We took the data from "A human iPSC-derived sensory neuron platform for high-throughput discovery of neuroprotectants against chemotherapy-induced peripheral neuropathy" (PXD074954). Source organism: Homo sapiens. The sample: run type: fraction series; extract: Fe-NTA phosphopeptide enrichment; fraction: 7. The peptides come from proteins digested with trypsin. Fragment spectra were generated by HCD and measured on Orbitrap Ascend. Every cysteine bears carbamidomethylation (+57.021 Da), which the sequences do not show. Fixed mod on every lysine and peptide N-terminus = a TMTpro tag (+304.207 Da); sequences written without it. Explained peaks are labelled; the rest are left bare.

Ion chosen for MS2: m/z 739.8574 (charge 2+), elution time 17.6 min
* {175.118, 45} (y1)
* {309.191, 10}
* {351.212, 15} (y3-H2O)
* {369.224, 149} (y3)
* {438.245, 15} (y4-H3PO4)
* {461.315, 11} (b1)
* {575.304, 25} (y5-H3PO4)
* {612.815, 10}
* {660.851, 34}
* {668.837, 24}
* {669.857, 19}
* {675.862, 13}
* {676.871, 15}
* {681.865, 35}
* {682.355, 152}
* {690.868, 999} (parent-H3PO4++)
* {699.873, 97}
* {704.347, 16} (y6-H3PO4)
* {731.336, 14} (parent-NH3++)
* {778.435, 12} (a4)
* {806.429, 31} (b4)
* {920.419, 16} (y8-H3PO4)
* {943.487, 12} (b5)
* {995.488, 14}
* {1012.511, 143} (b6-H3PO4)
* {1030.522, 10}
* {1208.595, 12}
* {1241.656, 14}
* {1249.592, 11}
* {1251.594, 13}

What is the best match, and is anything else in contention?
1. RSEEHS[Phospho]PPR - 99%

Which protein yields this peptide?
RNA-binding protein 12B (RBM12B, Q8IXT5), residues 249 to 257.

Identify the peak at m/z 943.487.
m/z 943.487, ion b5, the first 5 residues (RSEEH), charge 1+.

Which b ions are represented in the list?
b1, b4 and b5.